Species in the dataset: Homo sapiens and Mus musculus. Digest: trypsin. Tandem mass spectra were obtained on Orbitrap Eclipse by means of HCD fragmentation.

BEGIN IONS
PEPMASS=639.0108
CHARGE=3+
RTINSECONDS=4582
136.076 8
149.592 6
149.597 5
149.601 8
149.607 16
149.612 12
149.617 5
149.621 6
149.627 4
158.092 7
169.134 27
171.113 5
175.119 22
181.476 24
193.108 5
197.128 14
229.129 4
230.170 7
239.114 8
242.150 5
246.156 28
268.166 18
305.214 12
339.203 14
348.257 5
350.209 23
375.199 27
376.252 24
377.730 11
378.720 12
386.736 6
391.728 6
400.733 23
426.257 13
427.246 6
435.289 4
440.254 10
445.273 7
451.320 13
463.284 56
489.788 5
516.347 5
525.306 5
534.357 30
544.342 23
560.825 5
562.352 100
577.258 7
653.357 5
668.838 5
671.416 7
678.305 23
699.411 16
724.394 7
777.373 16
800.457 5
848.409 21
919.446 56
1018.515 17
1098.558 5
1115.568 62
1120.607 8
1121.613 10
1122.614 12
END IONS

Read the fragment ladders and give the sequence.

Since the precursor at m/z 639.0108 has charge 3+, its neutral mass is 1914.011 Da.

y series, read from the C-terminus, beginning at water plus a proton (19.018):
y1 175.119: +156.101 = R
y2 246.156: +71.037 = A
y3 375.199: +129.043 = E
y5 577.258: +202.059 = a gap that may be A + M, or D + S (this step gives no order)
y6 678.305: +101.047 = T
y7 777.373: +99.068 = V
y8 848.409: +71.036 = A
y9 919.446: +71.037 = A
y10 1018.515: +99.069 = V
y11 1115.568: +97.053 = P
From the end of the y ladder to the whole peptide (MH+): 799.45 = an open gap

b ladder as read from the N-terminus, with a proton (1.007) as the base:
b1 376.252: +375.245 = A with the terminal +304.21
b2 463.284: +87.032 = S
b3 562.352: +99.068 = V
b4 699.411: +137.059 = H
b5 800.457: +101.046 = T

That gives (tmtpro)-ASVHTPVAAVT[202.059 Da]EAR; these steps do not settle the rest.

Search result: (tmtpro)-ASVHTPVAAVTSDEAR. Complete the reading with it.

The gap of 202.059 is SD, calculated 202.059.
Total: 1914.013 Da calculated, 1914.011 Da from the precursor.

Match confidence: 99%
Interpreted peaks: 158.092: y1-NH3, 169.134: internal PV-CO, 171.113: internal VA, 175.119: y1, 197.128: internal PV, 229.129: y2-NH3, 239.114: internal HT, 242.150: internal VAA, 246.156: y2, 268.166: internal PVA, 305.214: cleaved tag, 339.203: internal PVAA, 348.257: a1, 350.209: b4(2+), 375.199: y3, 376.252: b1, 391.728: b5-H2O(2+), 400.733: b5(2+), 435.289: a2, 440.254: b6-H2O(2+), 445.273: b2-H2O, 463.284: b2, 489.788: b7-H2O(2+), 525.306: b8-H2O(2+), 534.357: a3, 544.342: b3-H2O, 560.825: b9-H2O(2+), 562.352: b3, 577.258: y5, 671.416: a4, 678.305: y6, 699.411: b4, 777.373: y7, 800.457: b5, 848.409: y8, 919.446: y9, 1018.515: y10, 1115.568: y11